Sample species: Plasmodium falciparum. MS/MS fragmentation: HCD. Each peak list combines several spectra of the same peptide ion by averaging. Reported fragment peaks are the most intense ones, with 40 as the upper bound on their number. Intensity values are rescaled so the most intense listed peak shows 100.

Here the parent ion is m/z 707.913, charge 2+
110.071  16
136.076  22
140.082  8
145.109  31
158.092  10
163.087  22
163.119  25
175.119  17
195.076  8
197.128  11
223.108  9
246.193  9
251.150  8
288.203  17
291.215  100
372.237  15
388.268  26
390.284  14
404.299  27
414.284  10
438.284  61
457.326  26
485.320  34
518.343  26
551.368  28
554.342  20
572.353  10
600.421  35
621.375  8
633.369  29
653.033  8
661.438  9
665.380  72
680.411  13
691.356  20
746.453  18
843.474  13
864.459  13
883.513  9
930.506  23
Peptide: (itraq4)-LNISYEIFK(itraq4)
Probability correct: 0.99
Not ruled out: none found
Explained intensity: 47%
Ions assigned:
y1 +K(itraq4): 291.22
y2 +F: 438.28
y3 +I: 551.37
y4 +E: 680.41
y5 +Y: 843.47
y6 +S: 930.51
b2 +(itraq4)-LN: 372.24
b3 +I: 485.32
b4 +S: 572.35
b6 +YE: 864.46
b4-H2O: 554.34
a3: 457.33
Imm-Y: 136.08
intact tag: 145.11